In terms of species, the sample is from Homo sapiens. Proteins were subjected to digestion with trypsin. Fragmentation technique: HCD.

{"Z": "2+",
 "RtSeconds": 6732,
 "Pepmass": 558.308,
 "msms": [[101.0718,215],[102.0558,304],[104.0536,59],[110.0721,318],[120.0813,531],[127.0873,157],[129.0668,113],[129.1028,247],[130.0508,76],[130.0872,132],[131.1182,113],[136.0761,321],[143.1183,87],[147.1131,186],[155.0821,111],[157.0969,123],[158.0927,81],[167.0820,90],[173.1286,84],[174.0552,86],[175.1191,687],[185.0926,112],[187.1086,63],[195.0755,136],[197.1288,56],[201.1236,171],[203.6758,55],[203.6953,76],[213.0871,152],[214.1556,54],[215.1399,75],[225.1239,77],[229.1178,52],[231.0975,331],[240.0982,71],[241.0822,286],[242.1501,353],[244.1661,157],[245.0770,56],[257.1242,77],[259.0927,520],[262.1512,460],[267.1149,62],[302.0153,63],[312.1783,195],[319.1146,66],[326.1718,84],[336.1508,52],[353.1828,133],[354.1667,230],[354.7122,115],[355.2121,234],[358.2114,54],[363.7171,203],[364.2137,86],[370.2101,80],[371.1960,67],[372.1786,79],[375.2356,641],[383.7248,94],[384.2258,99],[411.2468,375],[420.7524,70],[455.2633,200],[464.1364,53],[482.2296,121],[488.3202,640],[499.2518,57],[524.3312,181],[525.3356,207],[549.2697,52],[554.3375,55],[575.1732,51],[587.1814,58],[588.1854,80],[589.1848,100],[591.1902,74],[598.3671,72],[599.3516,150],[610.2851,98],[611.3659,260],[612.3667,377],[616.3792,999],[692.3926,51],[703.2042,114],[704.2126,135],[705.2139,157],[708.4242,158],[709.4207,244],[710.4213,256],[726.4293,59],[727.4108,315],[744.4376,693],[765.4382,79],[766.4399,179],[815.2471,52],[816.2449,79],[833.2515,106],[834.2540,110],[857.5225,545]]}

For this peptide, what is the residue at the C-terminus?
R = arginine.

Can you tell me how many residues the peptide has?
The peptide is 9 residues long.

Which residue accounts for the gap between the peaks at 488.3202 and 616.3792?
The separation is 128.0590, consistent with glutamine (Q) at residue mass 128.0586.

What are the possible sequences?
EELQQILSR (0.99)

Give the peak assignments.
175.1191: y1, 262.1512: y2, 375.2356: y3, 488.3202: y4, 616.3792: y5, 744.4376: y6, 857.5225: y7, 259.0927: b2, 372.1786: b3, 158.0927: y1-NH3, 358.2114: y3-NH3, 598.3671: y5-H2O, 599.3516: y5-NH3, 726.4293: y6-H2O, 727.4108: y6-NH3, 363.7171: y6-H2O^2, 420.7524: y7-NH3^2, 241.0822: b2-H2O, 354.1667: b3-H2O, 482.2296: b4-H2O, 610.2851: b5-H2O, 102.0558: a1, 231.0975: a2, 173.1286: internal LS-CO, 201.1236: internal LS, 214.1556: internal LQ-CO, 242.1501: internal LQ, 257.1242: internal QQ, 353.1828: internal ELQ-H2O, 370.2101: internal LQQ, 371.1960: internal ELQ, 499.2518: internal ELQQ, 101.0718: Imm-Q

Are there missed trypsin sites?
Count: 0.

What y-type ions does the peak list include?
y1, y2, y3, y4, y5, y6 and y7.